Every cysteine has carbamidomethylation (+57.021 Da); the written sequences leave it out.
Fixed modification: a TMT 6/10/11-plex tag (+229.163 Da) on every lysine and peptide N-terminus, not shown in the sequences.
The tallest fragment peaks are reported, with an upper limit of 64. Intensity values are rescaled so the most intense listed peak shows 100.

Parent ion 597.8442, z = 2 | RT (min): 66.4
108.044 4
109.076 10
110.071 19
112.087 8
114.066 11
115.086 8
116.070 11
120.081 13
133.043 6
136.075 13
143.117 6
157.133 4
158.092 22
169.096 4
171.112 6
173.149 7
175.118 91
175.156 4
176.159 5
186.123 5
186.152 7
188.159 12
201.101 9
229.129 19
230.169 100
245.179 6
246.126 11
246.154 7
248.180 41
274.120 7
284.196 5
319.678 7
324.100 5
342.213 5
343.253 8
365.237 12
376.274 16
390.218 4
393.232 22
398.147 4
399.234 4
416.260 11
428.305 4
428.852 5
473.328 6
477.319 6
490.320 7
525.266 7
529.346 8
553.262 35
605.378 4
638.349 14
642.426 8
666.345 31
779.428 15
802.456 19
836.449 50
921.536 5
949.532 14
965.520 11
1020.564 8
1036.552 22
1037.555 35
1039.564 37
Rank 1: YCILGLAR (prob. 99%)
Mods: only the fixed ones | Elemental formula: C51[13C]4H92N13[15N]O13S | Precursor error: -4.6 ppm | Intensity explained: 62% | Bond coverage: 7 of 7 | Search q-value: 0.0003 | Protein: Protein Aster-A (Gramd1a, Q8VEF1) | Residues: 481-488 | Species: Mus musculus | Measured neutral mass: 1193.674 Da | Order not shown by the fragments: none
Annotation: 175.118 = y1, 246.154 = y2, 416.260 = y4, 529.346 = y5, 642.426 = y6, 802.456 = y7, 393.232 = b1, 553.262 = b2, 666.345 = b3, 779.428 = b4, 836.449 = b5, 949.532 = b6, 1020.564 = b7, 158.092 = y1-NH3, 229.129 = y2-NH3, 342.213 = y3-NH3, 399.234 = y4-NH3, 365.237 = a1, 525.266 = a2, 638.349 = a3, 921.536 = a6, 143.117 = internal LG-CO, 171.112 = internal LG, 246.126 = internal CI-CO, 274.120 = internal CI, 284.196 = internal ILG, 112.087 = immonium R-NH3, 133.043 = immonium C(cam), 136.075 = immonium Y, 230.169 = whole tag

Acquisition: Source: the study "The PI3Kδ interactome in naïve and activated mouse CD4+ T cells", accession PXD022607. Source species: Mus musculus. Proteins were cut into peptides with trypsin. The instrument in this experiment was Q Exactive Plus; ions were fragmented by HCD.